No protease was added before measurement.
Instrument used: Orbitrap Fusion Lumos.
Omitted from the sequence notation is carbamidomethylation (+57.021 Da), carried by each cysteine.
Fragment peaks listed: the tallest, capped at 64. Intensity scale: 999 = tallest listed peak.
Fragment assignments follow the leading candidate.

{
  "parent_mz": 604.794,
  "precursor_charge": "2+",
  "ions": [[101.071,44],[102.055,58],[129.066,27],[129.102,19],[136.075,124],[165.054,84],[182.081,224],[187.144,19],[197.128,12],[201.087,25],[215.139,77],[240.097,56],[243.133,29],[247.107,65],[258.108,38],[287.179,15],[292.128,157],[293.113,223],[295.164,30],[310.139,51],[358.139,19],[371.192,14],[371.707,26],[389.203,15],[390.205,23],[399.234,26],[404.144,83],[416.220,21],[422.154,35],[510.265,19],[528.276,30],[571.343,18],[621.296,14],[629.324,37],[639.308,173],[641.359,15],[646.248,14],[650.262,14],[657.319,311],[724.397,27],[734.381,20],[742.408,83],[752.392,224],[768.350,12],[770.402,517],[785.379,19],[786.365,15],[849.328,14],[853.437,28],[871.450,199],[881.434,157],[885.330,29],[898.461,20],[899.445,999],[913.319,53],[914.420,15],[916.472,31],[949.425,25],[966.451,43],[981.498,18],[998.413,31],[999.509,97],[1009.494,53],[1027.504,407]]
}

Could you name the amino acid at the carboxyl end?
Tyrosine (Y).

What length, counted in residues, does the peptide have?
9 residues long.

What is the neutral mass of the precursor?
1207.573 Da, the result of (m/z minus 1.00728) times 2.

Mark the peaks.
- 182.081: y1 +Y
- 310.139: y2 +Q
- 966.451: y7
- 243.133: b2 +EI
- 399.234: b3 +R
- 528.276: b4 +E
- 657.319: b5 +E
- 770.402: b6 +L
- 899.445: b7 +E
- 1027.504: b8 +Q
- 292.128: y2-H2O
- 293.113: y2-NH3
- 422.154: y3-NH3
- 949.425: y7-NH3
- 510.265: b4-H2O
- 639.308: b5-H2O
- 752.392: b6-H2O
- 881.434: b7-H2O
- 1009.494: b8-H2O
- 102.055: a1
- 215.139: a2
- 629.324: a5
- 742.408: a6
- 871.450: a7
- 999.509: a8
- 240.097: int EQ-H2O
- 258.108: int EQ
- 371.192: int LEQ
- 101.071: Imm-Q
- 136.075: Imm-Y

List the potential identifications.
EIREELEQY - almost certain, 99%

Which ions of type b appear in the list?
b2, b3, b4, b5, b6, b7 and b8.

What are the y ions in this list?
y1, y2 and y7.

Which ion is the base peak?
Assignment for m/z 899.445: b7, i.e. the first 7 residues (EIREELE), charge 1+.